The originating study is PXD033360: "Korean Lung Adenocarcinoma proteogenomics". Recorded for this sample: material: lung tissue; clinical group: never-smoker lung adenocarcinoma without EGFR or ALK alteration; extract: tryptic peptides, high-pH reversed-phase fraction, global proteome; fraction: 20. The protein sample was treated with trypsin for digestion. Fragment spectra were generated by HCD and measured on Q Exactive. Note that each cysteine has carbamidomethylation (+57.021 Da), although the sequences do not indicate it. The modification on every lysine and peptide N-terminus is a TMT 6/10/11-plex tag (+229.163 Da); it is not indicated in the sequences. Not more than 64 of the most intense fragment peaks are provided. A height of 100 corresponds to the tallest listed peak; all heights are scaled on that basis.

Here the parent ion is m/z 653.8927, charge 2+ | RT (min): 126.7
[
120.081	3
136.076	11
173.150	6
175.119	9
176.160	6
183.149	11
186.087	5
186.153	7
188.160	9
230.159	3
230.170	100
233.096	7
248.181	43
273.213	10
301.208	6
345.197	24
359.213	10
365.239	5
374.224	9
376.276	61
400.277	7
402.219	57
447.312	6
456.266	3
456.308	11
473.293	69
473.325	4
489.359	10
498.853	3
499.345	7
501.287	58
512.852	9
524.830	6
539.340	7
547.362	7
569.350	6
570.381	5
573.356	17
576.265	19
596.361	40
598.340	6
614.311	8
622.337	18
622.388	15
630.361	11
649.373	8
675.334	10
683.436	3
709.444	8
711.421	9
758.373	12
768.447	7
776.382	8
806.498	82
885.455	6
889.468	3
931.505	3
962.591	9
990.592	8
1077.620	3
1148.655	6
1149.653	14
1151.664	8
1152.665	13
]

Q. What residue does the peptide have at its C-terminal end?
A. Lysine [K].

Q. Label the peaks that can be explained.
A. 376.276 [y1] | 539.340 [y2] | 596.361 [y3] | 709.444 [y4] | 806.498 [y5] | 962.591 [y7] | 345.197 [b1] | 402.219 [b2] | 501.287 [b3] | 598.340 [b4] | 711.421 [b5] | 768.447 [b6] | 931.505 [b7] | 374.224 [a2] | 473.293 [a3] | 136.076 [imm(Y)] | 230.170 [cleaved tag]

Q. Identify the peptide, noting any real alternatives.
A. DGVPIGYK [99%]

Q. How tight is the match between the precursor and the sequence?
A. The calculated m/z equals 653.8922; accordingly, the error equals +0.8 ppm.

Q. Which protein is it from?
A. Peptidyl-prolyl cis-trans isomerase H (PPIH, O43447), residues 54 to 61.

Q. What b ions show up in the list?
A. b1, b2, b3, b4, b5, b6 and b7.